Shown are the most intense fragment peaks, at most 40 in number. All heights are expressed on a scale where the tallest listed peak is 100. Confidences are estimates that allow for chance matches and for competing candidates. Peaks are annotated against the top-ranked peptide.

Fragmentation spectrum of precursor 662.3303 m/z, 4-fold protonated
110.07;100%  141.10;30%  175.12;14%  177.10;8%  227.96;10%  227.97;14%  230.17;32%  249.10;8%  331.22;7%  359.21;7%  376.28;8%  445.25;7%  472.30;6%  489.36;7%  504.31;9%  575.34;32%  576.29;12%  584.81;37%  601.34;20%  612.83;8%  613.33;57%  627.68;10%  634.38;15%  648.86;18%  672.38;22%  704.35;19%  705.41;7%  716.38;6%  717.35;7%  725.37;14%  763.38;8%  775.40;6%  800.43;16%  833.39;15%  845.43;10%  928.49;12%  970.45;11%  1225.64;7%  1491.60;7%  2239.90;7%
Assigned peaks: 175.12 y1, 445.25 y4, 576.29 y5, 704.35 y6, 833.39 y7, 970.45 y8, 359.21 b1, 472.30 b2, 601.34 b3, 672.38 b4, 800.43 b5, 928.49 b6, 725.37 b10^2, 331.22 a1, 110.07 imm(H), 230.17 intact tag
Best candidate: (tmt)-ELEAQQHQQQVQHEQMQAAR
ID confidence: 99%
Calculated mass: 2645.2931 Da
Intensity explained: 48%
Species: Drosophila melanogaster
Measured neutral mass: 2645.292 Da
Order not shown by the fragments: H7-Q10, V11-Q12, Q17-A19

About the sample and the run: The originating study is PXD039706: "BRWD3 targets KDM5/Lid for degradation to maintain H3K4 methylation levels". Sampled organism(s): Drosophila melanogaster. The sample: material: embryos; time: 18-24 h after egg laying; extract: anti-HA immunoprecipitation; mixed conditions: BRWD3-HA IP and Oregon-R control IP, 3 replicates each. Cleaved with trypsin. The instrument in this experiment was Orbitrap Fusion; ions were fragmented by HCD.